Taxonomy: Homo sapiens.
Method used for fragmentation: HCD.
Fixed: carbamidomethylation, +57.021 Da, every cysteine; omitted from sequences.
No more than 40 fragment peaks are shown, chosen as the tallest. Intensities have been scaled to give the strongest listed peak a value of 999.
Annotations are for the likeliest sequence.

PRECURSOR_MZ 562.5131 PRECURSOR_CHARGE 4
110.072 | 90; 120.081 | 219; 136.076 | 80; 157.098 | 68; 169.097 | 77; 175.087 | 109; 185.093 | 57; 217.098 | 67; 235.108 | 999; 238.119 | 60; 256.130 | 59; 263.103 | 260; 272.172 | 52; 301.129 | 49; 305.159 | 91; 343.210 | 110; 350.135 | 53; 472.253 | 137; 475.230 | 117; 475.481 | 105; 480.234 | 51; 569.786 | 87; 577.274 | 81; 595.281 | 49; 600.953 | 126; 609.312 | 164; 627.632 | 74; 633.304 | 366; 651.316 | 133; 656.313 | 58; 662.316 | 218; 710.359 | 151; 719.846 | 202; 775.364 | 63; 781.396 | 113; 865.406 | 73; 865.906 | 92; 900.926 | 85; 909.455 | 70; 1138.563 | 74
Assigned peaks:
272.172  y2 +PR
343.210  y3 +A
472.253  y4 +E
609.312  y5 +H
305.159  y5^2
710.359  y6 +T
781.396  y7 +A
909.455  y8 +Q
1138.563  y10 +TQ
569.786  y10^2
651.316  y11^2 +Y
719.846  y12^2 +H
480.234  y12^3
865.406  y14^2 +YQ
577.274  y14^3
900.926  y15^2 +A
600.953  y15^3
633.304  y16^3 +P
475.230  y16^4
662.316  y17^3 +S
263.103  b2 +N(deam)F
350.135  b3 +S
775.364  y13-NH3^2
235.108  a2
157.098  internal SP-CO
169.097  internal PA
185.093  internal SP
238.119  internal SPA-H2O
256.130  internal SPA
301.129  internal HY
110.072  imm. H
120.081  imm. F
136.076  imm. Y
475.481  y16^4 13C
865.906  y14^2 13C
Proposed peptide: N(deam)FSPAYQHYTQQATHEAPR
Reliability: 99%
Precursor error: +4.1 ppm
Share of listed intensity explained: 93%
Bonds covered: 14 of 18
Protein match: Transmembrane protein 184A (TMEM184A, Q6ZMB5)
Organism: Homo sapiens
Neutral mass: 2246.023 Da